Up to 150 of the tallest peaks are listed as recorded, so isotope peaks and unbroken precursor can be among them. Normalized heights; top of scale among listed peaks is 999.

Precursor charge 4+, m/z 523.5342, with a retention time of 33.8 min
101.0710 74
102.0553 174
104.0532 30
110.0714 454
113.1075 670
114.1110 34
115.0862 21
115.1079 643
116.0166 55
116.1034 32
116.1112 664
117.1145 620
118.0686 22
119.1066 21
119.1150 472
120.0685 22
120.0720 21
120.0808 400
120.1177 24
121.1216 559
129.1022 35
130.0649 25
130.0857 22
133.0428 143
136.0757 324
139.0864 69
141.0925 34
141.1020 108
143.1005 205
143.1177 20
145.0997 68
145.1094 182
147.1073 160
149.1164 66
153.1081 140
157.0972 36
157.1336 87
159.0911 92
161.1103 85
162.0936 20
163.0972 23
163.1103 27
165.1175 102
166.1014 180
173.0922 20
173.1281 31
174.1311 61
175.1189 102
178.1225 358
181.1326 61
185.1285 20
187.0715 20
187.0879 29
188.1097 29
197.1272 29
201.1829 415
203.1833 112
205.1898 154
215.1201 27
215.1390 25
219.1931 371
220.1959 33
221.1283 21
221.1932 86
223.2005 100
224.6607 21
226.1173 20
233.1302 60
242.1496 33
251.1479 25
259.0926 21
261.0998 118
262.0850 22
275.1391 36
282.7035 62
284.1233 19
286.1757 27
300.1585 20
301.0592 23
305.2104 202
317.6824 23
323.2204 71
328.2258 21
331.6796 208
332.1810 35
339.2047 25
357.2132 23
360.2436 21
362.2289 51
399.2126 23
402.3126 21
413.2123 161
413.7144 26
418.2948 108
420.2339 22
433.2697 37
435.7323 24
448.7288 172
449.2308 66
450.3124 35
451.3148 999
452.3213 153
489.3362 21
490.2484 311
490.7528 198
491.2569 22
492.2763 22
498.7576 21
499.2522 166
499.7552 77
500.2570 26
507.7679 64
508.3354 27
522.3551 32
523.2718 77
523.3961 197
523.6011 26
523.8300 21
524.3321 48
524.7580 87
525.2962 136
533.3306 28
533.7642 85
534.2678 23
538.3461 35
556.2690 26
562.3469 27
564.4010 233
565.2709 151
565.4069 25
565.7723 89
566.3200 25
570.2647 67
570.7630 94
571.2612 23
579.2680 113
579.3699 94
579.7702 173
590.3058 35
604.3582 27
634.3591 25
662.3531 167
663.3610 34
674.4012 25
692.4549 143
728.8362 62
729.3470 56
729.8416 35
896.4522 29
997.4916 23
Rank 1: [+304.2054]-GYHYATC[+57.0215]LEGALK[+304.2054] (confident)
Modified residues: an iTRAQ 8-plex tag on the N-terminus, carbamidomethylation on C7 and an iTRAQ 8-plex tag on K13 | Monoisotopic mass: 2090.1080 Da | Matched intensity: 56% | Bond coverage: 11 of 12 | Observed mass: 2090.108 Da | Residues the ladder does not order: L8-E9
Assignments: 102.0553 [immonium E]; 110.0714 [immonium H]; 113.1075 [tag reporter]; 114.1110 [tag reporter]; 115.1079 [tag reporter]; 116.1034 [tag reporter]; 116.1112 [tag reporter]; 117.1145 [tag reporter]; 119.1066 [tag reporter]; 119.1150 [tag reporter]; 120.1177 [tag reporter]; 121.1216 [tag reporter]; 133.0428 [immonium C(cam)]; 136.0757 [immonium Y]; 242.1496 [GAL internal]; 282.7035 [y2++]; 305.2104 [cleaved tag]; 331.6796 [b3++]; 332.1810 [b3++ isotope]; 362.2289 [b1]; 413.2123 [b4++]; 413.7144 [b4++ isotope]; 448.7288 [b5++]; 449.2308 [b5++ isotope]; 451.3148 [y1]; 452.3213 [y1 isotope]; 490.2484 [b6-H2O++]; 490.7528 [b6-H2O++ isotope]; 491.2569 [b6-H2O++ 2nd isotope]; 499.2522 [b6++]; 499.7552 [b6++ isotope]; 500.2570 [b6++ 2nd isotope]; 525.2962 [b2]; 564.4010 [y2]; 565.4069 [y2 isotope]; 570.2647 [b7-H2O++]; 570.7630 [b7-H2O++ isotope]; 571.2612 [b7-H2O++ 2nd isotope]; 579.2680 [b7++]; 634.3591 [a3]; 662.3531 [b3]; 663.3610 [b3 isotope]; 692.4549 [y4]; 728.8362 [b10++]; 896.4522 [b5]; 997.4916 [b6]

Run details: Proteolytic enzyme: trypsin. The mass spectrometer was Q Exactive.